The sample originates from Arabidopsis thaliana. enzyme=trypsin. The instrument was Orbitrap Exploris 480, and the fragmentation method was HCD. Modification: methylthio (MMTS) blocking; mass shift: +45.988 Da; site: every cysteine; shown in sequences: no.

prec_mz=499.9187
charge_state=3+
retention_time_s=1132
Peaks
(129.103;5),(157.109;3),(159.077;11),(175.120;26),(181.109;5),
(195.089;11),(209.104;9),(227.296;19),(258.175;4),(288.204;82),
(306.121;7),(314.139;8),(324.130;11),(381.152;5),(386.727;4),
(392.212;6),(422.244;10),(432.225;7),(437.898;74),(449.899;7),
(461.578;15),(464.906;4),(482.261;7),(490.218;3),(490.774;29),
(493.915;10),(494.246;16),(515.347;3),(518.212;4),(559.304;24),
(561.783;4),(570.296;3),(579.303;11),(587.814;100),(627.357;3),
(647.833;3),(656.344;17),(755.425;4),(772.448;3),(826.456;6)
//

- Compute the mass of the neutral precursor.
  1496.734 Da = 3 × (m/z − 1.00728).

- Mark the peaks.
  175.120 [y1 +R], 515.347 [y4 +ALR], 258.175 [y4++], 772.448 [y6 +QE], 386.727 [y6++], 422.244 [y7++ +A], 490.774 [y8++ +H], 559.304 [y9++ +H], 587.814 [y10++ +G], 392.212 [y10+++], 656.344 [y11++ +H], 437.898 [y11+++], 461.578 [y12+++ +A], 324.130 [b3 +DAH], 381.152 [b4 +G], 518.212 [b5 +H], 157.109 [y1-H2O], 627.357 [y5-NH3], 755.425 [y6-NH3], 826.456 [y7-NH3], 482.261 [y8-NH3++], 579.303 [y10-NH3++], 647.833 [y11-NH3++], 306.121 [b3-H2O], 159.077 [a2], 490.218 [a5], 493.915 [precursor-H2O+++], 494.246 [precursor-NH3+++], 181.109 [int. AH-CO], 195.089 [int. HG], 209.104 [int. AH]

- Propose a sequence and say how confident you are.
  DAHGHHAQEALRR, 99%